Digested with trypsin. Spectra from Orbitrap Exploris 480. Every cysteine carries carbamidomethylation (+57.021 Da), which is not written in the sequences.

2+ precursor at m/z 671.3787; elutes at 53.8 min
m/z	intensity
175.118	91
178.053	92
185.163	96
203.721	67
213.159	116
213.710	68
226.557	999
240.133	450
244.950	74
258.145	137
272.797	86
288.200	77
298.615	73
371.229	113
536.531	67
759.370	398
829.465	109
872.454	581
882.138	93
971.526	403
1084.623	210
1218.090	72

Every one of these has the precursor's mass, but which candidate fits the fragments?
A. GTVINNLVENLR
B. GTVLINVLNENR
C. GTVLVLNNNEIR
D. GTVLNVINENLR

Choose C, GTVLVLNNNEIR. The matched b and y ions number 6 for A, 5 for B, 8 for C and 6 for D.

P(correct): 0.99
Annotation: [(175.12, "y1 +R"), (288.20, "y2 +I"), (759.37, "y6"), (872.45, "y7 +L"), (971.53, "y8 +V"), (1084.62, "y9 +L"), (258.15, "b3 +GTV"), (371.23, "b4 +L"), (240.13, "b3-H2O"), (185.16, "int. VL-CO"), (213.16, "int. VL")]